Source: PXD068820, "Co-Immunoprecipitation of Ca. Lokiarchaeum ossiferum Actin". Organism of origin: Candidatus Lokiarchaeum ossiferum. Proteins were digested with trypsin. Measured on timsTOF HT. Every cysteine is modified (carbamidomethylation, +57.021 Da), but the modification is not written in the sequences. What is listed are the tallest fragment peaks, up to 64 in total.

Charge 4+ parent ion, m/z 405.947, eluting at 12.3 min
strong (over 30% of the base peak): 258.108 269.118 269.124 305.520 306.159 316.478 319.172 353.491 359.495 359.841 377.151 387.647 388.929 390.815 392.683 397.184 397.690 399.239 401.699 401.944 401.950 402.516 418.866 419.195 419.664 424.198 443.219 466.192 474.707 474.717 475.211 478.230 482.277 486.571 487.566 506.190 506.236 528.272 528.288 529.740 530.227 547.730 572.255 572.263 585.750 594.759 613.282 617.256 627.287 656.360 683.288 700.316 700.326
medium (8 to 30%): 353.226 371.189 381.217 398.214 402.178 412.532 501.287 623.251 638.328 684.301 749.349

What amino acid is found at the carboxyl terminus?
Arginine (R)

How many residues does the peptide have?
12 residues long.

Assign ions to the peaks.
m/z 306.159: y2 +MR
m/z 443.219: y3 +H
m/z 572.263: y4 +E
m/z 700.316: y5 +Q
m/z 419.195: y6++ +H
m/z 399.239: b3 +ERI
m/z 528.272: b4 +E
m/z 683.288: y5-NH3
m/z 474.707: y7-NH3++
m/z 269.124: b2-NH3
m/z 381.217: b3-H2O
m/z 638.328: b5-H2O

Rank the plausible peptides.
* ERIEQQHQEHMR, confident, 99%

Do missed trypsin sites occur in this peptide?
The number of missed sites is 1: after R2.